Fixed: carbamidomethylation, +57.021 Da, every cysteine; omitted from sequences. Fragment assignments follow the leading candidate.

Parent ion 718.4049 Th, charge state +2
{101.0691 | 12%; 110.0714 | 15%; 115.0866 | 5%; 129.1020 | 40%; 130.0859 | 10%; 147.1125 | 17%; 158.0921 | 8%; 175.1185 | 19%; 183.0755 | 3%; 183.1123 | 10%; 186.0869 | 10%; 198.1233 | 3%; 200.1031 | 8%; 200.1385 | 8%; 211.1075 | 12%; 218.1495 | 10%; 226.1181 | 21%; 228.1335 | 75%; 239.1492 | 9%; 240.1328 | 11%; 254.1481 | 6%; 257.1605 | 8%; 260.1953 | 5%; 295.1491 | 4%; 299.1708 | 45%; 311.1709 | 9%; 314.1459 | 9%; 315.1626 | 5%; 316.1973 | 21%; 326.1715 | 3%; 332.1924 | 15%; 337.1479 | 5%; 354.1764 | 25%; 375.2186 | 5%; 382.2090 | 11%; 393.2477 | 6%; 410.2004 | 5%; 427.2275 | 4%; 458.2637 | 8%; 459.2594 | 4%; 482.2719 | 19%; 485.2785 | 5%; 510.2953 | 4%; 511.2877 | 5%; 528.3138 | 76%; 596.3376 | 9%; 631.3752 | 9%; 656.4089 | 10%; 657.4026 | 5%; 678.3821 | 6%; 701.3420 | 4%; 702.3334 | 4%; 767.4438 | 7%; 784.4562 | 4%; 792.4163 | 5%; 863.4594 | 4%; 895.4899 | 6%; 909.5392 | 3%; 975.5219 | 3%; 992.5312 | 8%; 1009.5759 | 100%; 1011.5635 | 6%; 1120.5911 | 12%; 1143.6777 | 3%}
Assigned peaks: 147.11 (y1), 218.15 (y2), 332.19 (y3), 528.31 (y5), 656.41 (y6), 1009.58 (y9), 228.13 (b2), 299.17 (b3), 427.23 (b4), 129.10 (y1-H2O), 130.09 (y1-NH3), 315.16 (y3-NH3), 511.29 (y5-NH3), 767.44 (y7-NH3), 895.49 (y8-NH3), 211.11 (b2-NH3), 410.20 (b4-NH3), 200.14 (a2), 158.09 (internal-NA-CO), 186.09 (internal-NA), 198.12 (internal-QP-CO), 200.10 (internal-AQ), 226.12 (internal-QP), 257.16 (internal-QK), 311.17 (internal-PVN), 314.15 (internal-NAQ), 354.18 (internal-QPQ), 382.21 (internal-PVNA), 482.27 (internal-PQQK), 101.07 (imm. Q)
Peptide: LNAQPQQKPVNAK
Est. probability: 99%
Formula: C62H106N20O19
Error: +0.7 ppm
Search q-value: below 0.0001
From protein: PDZ domain-containing protein (G4VPB3)
Position in protein: 34-46
Precursor neutral mass: 1434.795 Da

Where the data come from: Biological source: Schistosoma mansoni. Sample conditions: material: male head; time: adult, 45 days after mouse infection; sex: male. The peptides result from digestion with trypsin.